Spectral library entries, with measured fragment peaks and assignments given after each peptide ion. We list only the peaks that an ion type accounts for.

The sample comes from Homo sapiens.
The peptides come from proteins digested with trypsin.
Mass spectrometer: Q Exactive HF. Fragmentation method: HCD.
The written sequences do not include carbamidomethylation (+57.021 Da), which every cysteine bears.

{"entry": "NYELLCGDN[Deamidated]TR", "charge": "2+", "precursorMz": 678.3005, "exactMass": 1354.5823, "masses": [136.076, 175.119, 189.087, 217.082, 250.118, 261.087, 276.166, 278.113, 293.112, 373.182, 389.146, 390.127, 391.193, 406.198, 407.156, 503.215, 520.239, 563.240, 706.247, 723.273, 836.355, 949.441, 1060.473, 1078.483], "heights": [2117, 1989, 829, 1803, 4456, 788, 10000, 3491, 457, 270, 348, 553, 1199, 286, 3596, 323, 678, 1220, 281, 2607, 2400, 1897, 399, 1683], "ion": ["imm(Y)", "y1", "internal N[Deamidated]T-CO", "internal N[Deamidated]T", "a2", "b2-NH3", "y2", "b2", "internal YE", "y3-H2O", "b3-H2O", "b3-NH3", "y3", "internal YEL", "b3", "b4-NH3", "b4", "y5", "y6-NH3", "y6", "y7", "y8", "y9-H2O", "y9"]}
Probability correct: 99%